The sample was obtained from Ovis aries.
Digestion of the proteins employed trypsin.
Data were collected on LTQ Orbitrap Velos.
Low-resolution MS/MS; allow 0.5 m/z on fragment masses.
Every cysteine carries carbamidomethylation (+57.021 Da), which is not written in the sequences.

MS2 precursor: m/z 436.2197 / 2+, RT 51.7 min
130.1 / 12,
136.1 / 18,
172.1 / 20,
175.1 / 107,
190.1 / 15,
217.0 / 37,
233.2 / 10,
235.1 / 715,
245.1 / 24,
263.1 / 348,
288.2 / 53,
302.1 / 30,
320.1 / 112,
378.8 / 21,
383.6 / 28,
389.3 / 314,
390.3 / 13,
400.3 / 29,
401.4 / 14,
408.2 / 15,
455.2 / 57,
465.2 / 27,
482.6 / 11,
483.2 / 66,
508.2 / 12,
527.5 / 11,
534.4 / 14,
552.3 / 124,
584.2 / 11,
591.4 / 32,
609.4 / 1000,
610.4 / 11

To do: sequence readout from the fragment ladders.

Neutral precursor mass: 870.425 Da, from m/z 436.2197 at charge 2+.

The y series goes from the C-terminus, and its starting value is water plus a proton (19.018):
y1 175.1: +156.1 = R
y2 288.2: +113.1 = L/I
y3 389.3: +101.1 = T
y4 552.3: +163.0 = Y
y5 609.4: +57.1 = G
Remaining mass between the last y ion and MH+: 262.0 = a gap (could be D + F, or D + M(+15.99), or M + M, or V + Y, in either order)

b series from the N-terminal end, starting value H+ (1.007):
b2 263.1: +262.1 = a gap (could be D + F, or D + M(+15.99), or M + M, or V + Y, in either order)
b3 320.1: +57.0 = G
b4 483.2: +163.1 = Y
From the last b ion to the whole peptide (MH+, less water): 370.2 = a gap (residues unknown)

Sequence with mass gaps: (262.1 Da)GYTLR. L = Leu or Ile.

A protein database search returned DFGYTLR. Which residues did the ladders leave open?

DF accounts for the 262.1 gap (calc. 262.095).
Its calculated mass is 870.424 Da, and the precursor gives 870.425.

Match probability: 0.99
Peak annotations:
609.4	y5
235.1	a2
263.1	b2
389.3	y3
552.3	y4
320.1	b3
175.1	y1
483.2	b4
455.2	a4
288.2	y2
591.4	y5-H2O
302.1	b3-H2O
465.2	b4-H2O
245.1	b2-H2O
378.8	y6++
390.3	y3 M+1
610.4	y5 M+1